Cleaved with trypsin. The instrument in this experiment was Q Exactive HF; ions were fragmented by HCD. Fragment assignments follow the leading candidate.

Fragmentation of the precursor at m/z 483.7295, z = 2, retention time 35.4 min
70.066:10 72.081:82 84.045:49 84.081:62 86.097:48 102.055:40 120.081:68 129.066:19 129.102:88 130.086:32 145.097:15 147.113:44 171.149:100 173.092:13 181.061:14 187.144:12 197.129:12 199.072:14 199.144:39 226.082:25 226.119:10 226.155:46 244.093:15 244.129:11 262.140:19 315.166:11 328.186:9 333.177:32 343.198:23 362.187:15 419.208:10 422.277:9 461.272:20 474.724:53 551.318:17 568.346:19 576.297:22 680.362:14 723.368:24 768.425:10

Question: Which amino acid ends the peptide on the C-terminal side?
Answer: The residue is lysine (K).

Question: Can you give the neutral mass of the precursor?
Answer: Neutral mass = 2 × (m/z − 1.00728) = 965.444 Da.

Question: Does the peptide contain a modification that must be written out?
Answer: Modifications to report: none.

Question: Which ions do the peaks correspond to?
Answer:
y1 +K	147.113
y2 +D	262.140
y3 +A	333.177
y4 +K	461.272
y5 +D	576.297
y6 +F	723.368
y6²⁺	362.187
y7²⁺ +N	419.208
b2 +EN	244.093
y1-H2O	129.102
y1-NH3	130.086
y2-H2O	244.129
y3-H2O	315.166
b2-H2O	226.082
a1	102.055
precursor-H2O²⁺	474.724
Imm-E-H2O	84.045
Imm-K-NH3	84.081
Imm-F	120.081

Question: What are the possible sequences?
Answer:
1. ENFDKADK - 99%

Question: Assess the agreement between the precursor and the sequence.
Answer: The theoretical m/z is 483.7300, which gives an error of -1.0 ppm.

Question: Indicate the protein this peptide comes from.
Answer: TPR domain protein (PBR_1107, D8E017), residues 176 to 183.

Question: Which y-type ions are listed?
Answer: y1, y2, y3, y4, y5, y6 and y7.